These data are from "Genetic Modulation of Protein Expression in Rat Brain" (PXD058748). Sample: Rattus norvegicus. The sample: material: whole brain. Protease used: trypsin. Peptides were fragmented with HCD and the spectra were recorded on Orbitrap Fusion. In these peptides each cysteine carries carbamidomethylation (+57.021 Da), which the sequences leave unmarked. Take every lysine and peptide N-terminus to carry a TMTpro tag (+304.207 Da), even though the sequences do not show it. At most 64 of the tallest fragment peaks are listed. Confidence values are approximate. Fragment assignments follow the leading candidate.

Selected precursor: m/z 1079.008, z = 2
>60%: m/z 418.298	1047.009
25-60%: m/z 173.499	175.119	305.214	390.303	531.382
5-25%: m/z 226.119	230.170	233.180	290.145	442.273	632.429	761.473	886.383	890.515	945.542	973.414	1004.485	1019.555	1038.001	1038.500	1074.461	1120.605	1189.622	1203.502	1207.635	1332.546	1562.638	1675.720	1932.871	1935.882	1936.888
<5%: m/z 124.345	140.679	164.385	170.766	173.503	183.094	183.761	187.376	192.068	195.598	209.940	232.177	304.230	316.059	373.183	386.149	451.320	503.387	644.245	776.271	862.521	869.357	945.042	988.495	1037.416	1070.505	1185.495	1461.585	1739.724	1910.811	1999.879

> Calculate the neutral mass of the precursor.
Evaluating 2 × (m/z − 1.00728) gives 2156.001 Da.

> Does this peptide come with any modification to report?
Yes, the peptide bears oxidation on M13.

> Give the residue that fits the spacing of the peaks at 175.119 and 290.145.
The distance between the peaks is 115.026, which fits the residue mass of aspartate (D), 115.027.

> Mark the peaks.
| m/z | ion |
|---|---|
| 175.12 | y1 |
| 290.15 | y2 |
| 305.21 | cleaved tag |
| 373.18 | y3-CH4SO |
| 386.15 | int(PQC) |
| 390.30 | a1 |
| 418.30 | b1 |
| 503.39 | a2 |
| 531.38 | b2 |
| 632.43 | b3 |
| 761.47 | b4 |
| 776.27 | int(PQCQM(+15.99)D) |
| 862.52 | a5 |
| 886.38 | y7-CH4SO |
| 890.52 | b5 |
| 973.41 | y8-CH4SO |
| 1019.56 | b6 |
| 1037.42 | y8 |
| 1047.01 | p-CH4SO(2+) |
| 1070.51 | p-NH3(2+) |
| 1074.46 | y9-CH4SO |
| 1120.61 | b7 |
| 1189.62 | b8-H2O |
| 1203.50 | y10-CH4SO |
| 1207.64 | b8 |
| 1332.55 | y11-CH4SO |
| 1461.59 | y12-CH4SO |
| 1562.64 | y13-CH4SO |
| 1675.72 | y14-CH4SO |
| 1739.72 | y14 |

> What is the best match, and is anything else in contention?
ILTEEETSPQCQM(+15.99)DR - 0.99

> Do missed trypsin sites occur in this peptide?
No.

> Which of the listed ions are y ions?
y1, y2, y8 and y14.